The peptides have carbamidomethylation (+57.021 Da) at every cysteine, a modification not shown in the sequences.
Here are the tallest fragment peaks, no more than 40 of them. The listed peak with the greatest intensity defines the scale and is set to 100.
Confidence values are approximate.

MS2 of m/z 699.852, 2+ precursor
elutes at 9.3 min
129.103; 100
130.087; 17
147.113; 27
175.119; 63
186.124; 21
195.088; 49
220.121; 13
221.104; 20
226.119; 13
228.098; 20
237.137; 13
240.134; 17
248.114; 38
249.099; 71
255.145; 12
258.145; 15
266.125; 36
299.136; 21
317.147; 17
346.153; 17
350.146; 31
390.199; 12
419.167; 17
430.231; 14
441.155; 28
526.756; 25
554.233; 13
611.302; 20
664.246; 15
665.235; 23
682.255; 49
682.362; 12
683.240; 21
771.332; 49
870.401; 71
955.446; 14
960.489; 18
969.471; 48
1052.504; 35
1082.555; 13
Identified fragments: 175.12 (y1 +R), 611.30 (y6), 771.33 (y7 +C), 870.40 (y8 +V), 969.47 (y9 +V), 1082.56 (y10 +L), 317.15 (b4), 430.23 (b5 +L), 228.10 (b3-H2O), 299.14 (b4-H2O)
Rank 1: ASSALVVCGGQGHR
ID confidence: 0.90
Also possible: none in contention
Modified residues: only the fixed ones; Elemental formula: C56H95N21O19S; Intensity explained: 30%; Bonds covered: 6 of 13; Organism: Homo sapiens

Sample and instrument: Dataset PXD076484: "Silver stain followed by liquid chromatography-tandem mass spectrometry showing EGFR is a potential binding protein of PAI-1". The biological material was derived from Homo sapiens. The sample: strain: Panc-1; material: pancreatic ductal adenocarcinoma cells; treatment: pull-down with bait Flag-PAI-1; extract: anti-Flag immunoprecipitate. Proteolysis: trypsin. Note that the data were acquired on Q Exactive Plus with HCD fragmentation.